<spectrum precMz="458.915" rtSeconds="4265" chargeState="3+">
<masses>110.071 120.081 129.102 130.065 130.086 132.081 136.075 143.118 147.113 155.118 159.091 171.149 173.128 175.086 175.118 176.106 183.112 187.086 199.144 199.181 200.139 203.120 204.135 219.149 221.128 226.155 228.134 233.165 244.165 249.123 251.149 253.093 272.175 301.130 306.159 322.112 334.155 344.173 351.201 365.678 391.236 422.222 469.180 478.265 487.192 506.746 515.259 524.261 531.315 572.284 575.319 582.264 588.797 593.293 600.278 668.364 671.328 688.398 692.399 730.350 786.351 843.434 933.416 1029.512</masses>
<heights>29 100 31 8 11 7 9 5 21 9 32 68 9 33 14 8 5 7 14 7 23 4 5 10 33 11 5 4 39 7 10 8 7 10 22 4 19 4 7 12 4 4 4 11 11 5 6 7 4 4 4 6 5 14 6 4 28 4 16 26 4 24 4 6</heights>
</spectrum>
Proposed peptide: VVFWLHDSFPK 99%
Modifications: none
Theoretical neutral mass: 1373.7132 Da
Intensity explained: 62%
Bonds covered: 9 of 10
Protein: Protein ENL (MLLT1, Q03111)
Location: 51-61
Observed mass: 1373.723 Da
Residues the ladder does not order: none
What each peak is:
| m/z | ion |
|---|---|
| 147.113 | y1 |
| 244.165 | y2 |
| 391.236 | y3 |
| 478.265 | y4 |
| 593.293 | y5 |
| 730.350 | y6 |
| 365.678 | y6 2+ |
| 843.434 | y7 |
| 422.222 | y7 2+ |
| 1029.512 | y8 |
| 515.259 | y8 2+ |
| 588.797 | y9 2+ |
| 199.144 | b2 |
| 129.102 | y1-H2O |
| 130.086 | y1-NH3 |
| 226.155 | y2-H2O |
| 506.746 | y8-NH3 2+ |
| 171.149 | a2 |
| 251.149 | internal LH |
| 253.093 | internal HD |
| 306.159 | internal FW-CO |
| 334.155 | internal FW |
| 487.192 | internal HDSF |
| 110.071 | H immonium |
| 120.081 | F immonium |
| 159.091 | W immonium |

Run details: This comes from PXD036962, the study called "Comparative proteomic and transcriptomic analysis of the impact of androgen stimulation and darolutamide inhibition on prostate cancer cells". Organism of origin: Homo sapiens. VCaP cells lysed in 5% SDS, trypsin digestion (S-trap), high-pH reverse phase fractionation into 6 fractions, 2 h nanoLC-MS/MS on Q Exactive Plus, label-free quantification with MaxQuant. Sample conditions: strain: VCaP; material: prostate cancer cell line. The digest was prepared with trypsin. The mass spectrometer used was Q Exactive Plus, with HCD as the fragmentation method.